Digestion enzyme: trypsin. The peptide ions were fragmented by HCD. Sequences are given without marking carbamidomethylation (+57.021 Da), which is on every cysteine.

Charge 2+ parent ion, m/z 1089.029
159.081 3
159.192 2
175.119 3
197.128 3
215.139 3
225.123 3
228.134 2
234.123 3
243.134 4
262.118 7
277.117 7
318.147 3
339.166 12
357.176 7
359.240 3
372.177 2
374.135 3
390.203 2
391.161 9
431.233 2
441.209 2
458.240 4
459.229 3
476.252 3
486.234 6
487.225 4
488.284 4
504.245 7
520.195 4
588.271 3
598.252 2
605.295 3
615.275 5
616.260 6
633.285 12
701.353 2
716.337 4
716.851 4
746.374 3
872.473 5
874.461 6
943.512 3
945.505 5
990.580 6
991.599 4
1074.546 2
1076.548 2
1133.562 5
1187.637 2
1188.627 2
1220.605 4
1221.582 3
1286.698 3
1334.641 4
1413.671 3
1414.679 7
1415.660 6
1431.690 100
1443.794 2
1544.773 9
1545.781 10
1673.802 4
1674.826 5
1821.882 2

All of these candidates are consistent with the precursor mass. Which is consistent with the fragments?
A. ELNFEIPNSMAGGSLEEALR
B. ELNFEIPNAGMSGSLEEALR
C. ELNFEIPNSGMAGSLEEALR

C
Totals of matched b and y ions: 16 for A, 15 for B and 18 for C.

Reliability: almost certain
Ions assigned: 1431.690 -> y14; 633.285 -> b5; 339.166 -> b3-H2O; 1545.781 -> y15 isotope; 1544.773 -> y15; 391.161 -> internal NFE; 504.245 -> b4; 357.176 -> b3; 277.117 -> internal FE; 1414.679 -> y14-NH3; 262.118 -> internal NF; 486.234 -> b4-H2O; 616.260 -> b5-NH3; 874.461 -> y8; 1133.562 -> y11; 945.505 -> y9; 615.275 -> b5-H2O; 1220.605 -> y12; 1673.802 -> y16; 1334.641 -> y13; 243.134 -> b2; 716.337 -> y14 2+; 487.225 -> b4-NH3; 488.284 -> y4; 225.123 -> b2-H2O; 215.139 -> a2; 234.123 -> internal NF-CO; 175.119 -> y1; 476.252 -> a4; 1413.671 -> y14-H2O; 605.295 -> a5; 746.374 -> b6; 359.240 -> y3; 1076.548 -> y10; 372.177 -> internal LEE; 228.134 -> internal LN; 390.203 -> internal FEI
Probable co-eluting peptide: GGNLSFGTGVVIMAPLEGDITK, charge 2, m/z 1088.57; its peaks: 872.473 -> y8; 943.512 -> y9; 1074.546 -> y10; 1187.637 -> y11; 1286.698 -> y12